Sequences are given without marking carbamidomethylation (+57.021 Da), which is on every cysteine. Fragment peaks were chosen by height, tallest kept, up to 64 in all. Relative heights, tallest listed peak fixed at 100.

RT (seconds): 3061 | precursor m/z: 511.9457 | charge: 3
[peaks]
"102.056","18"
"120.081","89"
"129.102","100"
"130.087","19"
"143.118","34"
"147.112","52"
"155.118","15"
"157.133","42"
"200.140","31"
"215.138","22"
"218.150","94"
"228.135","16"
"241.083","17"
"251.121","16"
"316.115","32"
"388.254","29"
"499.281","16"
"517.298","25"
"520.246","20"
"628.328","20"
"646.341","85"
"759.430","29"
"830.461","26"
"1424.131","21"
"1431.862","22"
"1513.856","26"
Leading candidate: FKEDIAAIEEGIAK
Confidence: secure
Other candidates: n/a
Mods: none; Molecular formula: C69H112N16O23; Calculated monoisotopic mass: 1532.8086 Da; Matched intensity: 73%; Bond coverage: 8 of 13; From protein: Uncharacterized protein (HMPREF9195_00429, A0AA87NTM1); Location: 534-547; Measured neutral mass: 1532.815 Da; Residues whose order the peaks leave open: F1-D4, I5-A6, G11-I12
Fragment ions:
imm E: 102.06
imm F: 120.08
y1-H2O: 129.10
y1-NH3: 130.09
y1: 147.11
y2-H2O: 200.14
y2: 218.15
int. EEG: 316.12
y4: 388.25
y5: 517.30
b4: 520.25
y6-H2O: 628.33
y6: 646.34
y7: 759.43
y8: 830.46

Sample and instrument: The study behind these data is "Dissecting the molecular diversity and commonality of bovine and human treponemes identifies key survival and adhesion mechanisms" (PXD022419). Sample details: material: cell pellet. Protease used: trypsin. Mass spectrometer: Q Exactive.